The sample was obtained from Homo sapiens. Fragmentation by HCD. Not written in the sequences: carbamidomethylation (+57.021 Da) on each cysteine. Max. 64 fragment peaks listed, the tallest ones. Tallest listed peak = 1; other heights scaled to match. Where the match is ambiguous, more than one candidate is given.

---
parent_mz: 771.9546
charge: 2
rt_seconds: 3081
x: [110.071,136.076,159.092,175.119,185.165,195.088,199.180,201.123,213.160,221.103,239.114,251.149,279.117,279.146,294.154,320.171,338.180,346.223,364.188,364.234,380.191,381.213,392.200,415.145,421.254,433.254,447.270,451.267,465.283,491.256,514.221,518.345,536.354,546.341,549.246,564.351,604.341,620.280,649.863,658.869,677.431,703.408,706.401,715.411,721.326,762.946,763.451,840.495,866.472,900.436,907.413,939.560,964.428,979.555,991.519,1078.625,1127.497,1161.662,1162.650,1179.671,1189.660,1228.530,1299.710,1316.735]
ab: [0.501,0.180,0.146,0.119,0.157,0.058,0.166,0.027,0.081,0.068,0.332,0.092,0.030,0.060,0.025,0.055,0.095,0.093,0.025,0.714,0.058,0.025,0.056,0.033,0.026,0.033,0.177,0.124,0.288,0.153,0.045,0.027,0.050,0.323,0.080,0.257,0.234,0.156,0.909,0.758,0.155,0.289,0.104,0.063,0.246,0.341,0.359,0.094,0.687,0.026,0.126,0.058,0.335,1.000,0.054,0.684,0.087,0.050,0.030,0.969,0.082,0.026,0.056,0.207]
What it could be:
#1 IIHTVLYVLNTTR (0.99)
Modified residues: none | Chemical formula: C71H119N19O19 | Calculated mass: 1541.8930 Da | Precursor error: +1.1 ppm | Backbone bonds with an ion: 10 of 12 | Protein: E3 ubiquitin-protein ligase UBR4 (UBR4, Q5T4S7) | Residues whose order the peaks leave open: N10-T12
Ions assigned: {"110.07": "H immonium", "136.08": "Y immonium", "175.12": "y1", "185.17": "VL-28 internal", "199.18": "a2", "201.12": "TV internal", "213.16": "VL internal", "221.10": "HT-18 internal", "239.11": "HT internal", "251.15": "IH internal", "320.17": "HTV-18 internal", "338.18": "HTV internal", "346.22": "b3-18", "364.23": "b3", "447.27": "b4-18", "451.27": "IHTV internal", "465.28": "b4", "491.26": "y4", "536.35": "a5", "546.34": "b5-18", "564.35": "b5", "604.34": "y5", "649.86": "y11-18(2+)", "658.87": "y11(2+)", "677.43": "b6", "703.41": "y6", "706.40": "y12-18(2+)", "715.41": "y12(2+)", "762.95": "prec-18(2+)", "763.45": "prec-18(2+) M+1", "840.50": "b7", "866.47": "y7", "939.56": "b8", "979.56": "y8", "1078.63": "y9", "1161.66": "y10-18", "1162.65": "y10-17", "1179.67": "y10", "1299.71": "y11-17", "1316.74": "y11"}